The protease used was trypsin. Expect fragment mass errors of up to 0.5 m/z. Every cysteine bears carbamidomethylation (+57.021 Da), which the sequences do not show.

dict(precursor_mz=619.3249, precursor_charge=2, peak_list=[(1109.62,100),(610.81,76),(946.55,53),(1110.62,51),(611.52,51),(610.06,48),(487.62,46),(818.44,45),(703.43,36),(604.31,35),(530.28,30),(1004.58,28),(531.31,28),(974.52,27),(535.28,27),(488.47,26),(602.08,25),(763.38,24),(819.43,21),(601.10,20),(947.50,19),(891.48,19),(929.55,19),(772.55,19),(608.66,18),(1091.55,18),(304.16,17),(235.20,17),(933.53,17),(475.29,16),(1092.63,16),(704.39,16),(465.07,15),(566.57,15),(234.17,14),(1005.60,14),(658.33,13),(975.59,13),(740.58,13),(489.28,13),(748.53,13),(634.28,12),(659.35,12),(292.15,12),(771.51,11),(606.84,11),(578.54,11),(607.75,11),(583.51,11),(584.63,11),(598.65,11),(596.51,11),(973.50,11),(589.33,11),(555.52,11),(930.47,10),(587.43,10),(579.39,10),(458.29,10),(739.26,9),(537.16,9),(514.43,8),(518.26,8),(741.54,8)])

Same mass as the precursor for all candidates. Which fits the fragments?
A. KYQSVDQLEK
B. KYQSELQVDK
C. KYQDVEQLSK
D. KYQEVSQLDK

The answer is C.

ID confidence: 0.99
Explained peaks:
1109.62	y9
610.81	parent-H2O(2+)
946.55	y8
1110.62	y9 M+1
818.44	y7
703.43	y6
604.31	y5
1004.58	b8
535.28	b4
763.38	b6
819.43	y7 M+1
947.50	y8 M+1
891.48	b7
1091.55	b9
475.29	y4
704.39	y6 M+1
234.17	y2
1005.60	b8 M+1
634.28	b5
292.15	b2
555.52	y9(2+)
458.29	y4-NH3
518.26	b4-NH3